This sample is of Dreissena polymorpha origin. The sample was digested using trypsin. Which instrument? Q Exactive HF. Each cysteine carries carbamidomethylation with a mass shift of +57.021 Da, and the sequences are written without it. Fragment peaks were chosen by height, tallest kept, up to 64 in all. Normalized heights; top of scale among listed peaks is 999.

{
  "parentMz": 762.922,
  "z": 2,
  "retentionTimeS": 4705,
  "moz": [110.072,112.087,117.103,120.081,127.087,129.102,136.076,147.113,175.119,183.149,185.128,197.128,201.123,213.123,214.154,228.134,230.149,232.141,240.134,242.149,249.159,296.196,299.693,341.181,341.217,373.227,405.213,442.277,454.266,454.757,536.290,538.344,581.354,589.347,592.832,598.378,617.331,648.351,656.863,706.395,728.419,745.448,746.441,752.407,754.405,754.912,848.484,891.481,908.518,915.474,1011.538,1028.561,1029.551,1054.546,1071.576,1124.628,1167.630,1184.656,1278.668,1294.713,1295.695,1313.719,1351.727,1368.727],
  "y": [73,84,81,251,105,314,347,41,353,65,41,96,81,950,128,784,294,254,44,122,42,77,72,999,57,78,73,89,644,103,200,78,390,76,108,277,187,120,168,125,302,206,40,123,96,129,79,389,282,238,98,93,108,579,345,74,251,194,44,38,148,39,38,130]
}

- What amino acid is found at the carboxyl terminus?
  R = arginine.

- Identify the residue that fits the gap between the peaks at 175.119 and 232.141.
  The residue mass of glycine (G) is 57.021, which matches the gap of 57.022.

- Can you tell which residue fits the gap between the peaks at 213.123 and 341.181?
  Between the peaks lies a gap of 128.058, matching glutamine (Q), for which the residue mass is 128.059.

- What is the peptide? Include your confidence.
  [+42.0106]-AVQLYYFPIRGR, very high

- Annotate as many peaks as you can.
  112.087 imm. R-NH3, 120.081 imm. F, 136.076 imm. Y, 175.119 y1, 185.128 a2, 213.123 b2, 214.154 int QL-CO, 228.134 int VQ, 232.141 y2, 242.149 int QL, 341.181 b3, 341.217 int VQL, 373.227 y6^2, 405.213 int QLY, 454.266 b4, 454.757 y7^2, 536.290 y8^2, 581.354 y5-NH3, 592.832 y9^2, 598.378 y5, 617.331 b5, 648.351 y10-NH3^2, 656.863 y10^2, 706.395 y11^2, 728.419 y6-NH3, 745.448 y6, 754.405 p-NH3^2, 754.912 p-NH3^2 13C, 891.481 y7-NH3, 908.518 y7, 1054.546 y8-NH3, 1071.576 y8, 1167.630 y9-NH3, 1184.656 y9, 1295.695 y10-NH3

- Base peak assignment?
  Identity of m/z 341.181: b3 - the first 3 residues (AVQ), charge 1+.

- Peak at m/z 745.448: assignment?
  The signal at m/z 745.448 corresponds to y6, namely the last 6 residues (FPIRGR), charge 1+.